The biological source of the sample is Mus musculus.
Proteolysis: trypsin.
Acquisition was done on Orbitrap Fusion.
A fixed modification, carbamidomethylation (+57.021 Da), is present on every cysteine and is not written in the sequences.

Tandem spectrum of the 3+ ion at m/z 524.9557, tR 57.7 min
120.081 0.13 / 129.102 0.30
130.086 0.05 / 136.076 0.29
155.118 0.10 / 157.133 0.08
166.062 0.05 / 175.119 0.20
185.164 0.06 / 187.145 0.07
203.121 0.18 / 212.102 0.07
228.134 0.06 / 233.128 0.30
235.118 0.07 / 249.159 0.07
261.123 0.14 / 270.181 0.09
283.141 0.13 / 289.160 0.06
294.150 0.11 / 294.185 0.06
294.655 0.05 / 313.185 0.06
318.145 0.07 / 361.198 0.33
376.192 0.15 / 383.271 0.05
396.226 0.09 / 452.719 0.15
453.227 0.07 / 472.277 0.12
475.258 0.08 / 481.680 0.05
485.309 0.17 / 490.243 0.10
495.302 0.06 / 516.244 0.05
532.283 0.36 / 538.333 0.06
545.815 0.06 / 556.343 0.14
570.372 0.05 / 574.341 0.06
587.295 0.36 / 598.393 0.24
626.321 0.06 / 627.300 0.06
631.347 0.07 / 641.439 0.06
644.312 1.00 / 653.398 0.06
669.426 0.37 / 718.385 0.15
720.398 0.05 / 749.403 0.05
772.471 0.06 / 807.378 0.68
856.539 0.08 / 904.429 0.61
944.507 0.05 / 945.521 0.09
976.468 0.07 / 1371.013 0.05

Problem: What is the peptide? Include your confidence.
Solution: SKGVILAPYGPEWR (prob. 99%)

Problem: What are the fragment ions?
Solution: 136.076 Y immonium | 175.119 y_1+ | 233.128 int PY-CO | 261.123 int PY | 270.181 int GVI | 294.150 y_4++ | 318.145 int PYG | 361.198 y_2+ | 452.719 y_7++ | 485.309 b_5+ | 490.243 y_3+ | 587.295 y_4+ | 598.393 b_6+ | 641.439 a_7+ | 644.312 y_5+ | 669.426 b_7+ | 807.378 y_6+ | 904.429 y_7+

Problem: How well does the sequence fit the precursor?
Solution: Calculated m/z: 524.9559; error: -0.5 ppm.

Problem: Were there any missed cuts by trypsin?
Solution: Number missed: 1, directly after K2.

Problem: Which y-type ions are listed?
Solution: y1, y2, y3, y4, y5, y6 and y7.